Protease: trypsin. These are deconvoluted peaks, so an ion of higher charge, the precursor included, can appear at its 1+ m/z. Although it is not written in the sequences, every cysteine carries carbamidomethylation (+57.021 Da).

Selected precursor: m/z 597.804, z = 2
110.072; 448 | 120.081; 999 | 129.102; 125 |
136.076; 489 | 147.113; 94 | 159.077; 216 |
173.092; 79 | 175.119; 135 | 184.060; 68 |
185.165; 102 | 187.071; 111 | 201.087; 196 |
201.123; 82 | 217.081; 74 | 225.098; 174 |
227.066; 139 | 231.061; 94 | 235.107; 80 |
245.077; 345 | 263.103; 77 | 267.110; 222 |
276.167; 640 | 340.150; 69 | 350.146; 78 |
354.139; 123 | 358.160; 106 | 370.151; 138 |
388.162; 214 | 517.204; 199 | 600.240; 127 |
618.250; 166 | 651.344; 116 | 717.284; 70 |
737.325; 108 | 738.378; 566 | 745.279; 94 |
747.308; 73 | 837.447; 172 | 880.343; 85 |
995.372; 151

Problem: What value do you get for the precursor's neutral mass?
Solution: Neutral mass = 2 × (m/z − 1.00728) = 1193.593 Da.

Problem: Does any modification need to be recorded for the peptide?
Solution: No, there is none to report.

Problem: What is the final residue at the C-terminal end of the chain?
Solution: Residue: arginine (R).

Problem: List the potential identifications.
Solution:
  EDLVSFIDTR	firm

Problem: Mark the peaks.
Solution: 120.081 [F immonium], 175.119 [y1+], 217.081 [a2+], 227.066 [b2-H2O+], 235.107 [int SF], 245.077 [b2+], 276.167 [y2+], 340.150 [b3-H2O+], 358.160 [b3+], 651.344 [y5+], 738.378 [y6+], 837.447 [y7+]

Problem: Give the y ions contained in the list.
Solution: y1, y2, y5, y6 and y7.

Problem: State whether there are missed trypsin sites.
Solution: No, none.

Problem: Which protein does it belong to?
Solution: THO complex subunit 3 (LOC118270395, A0A9R0DW84, Spodoptera frugiperda), residues 141 to 150 (other genes whose proteins hold it: 1).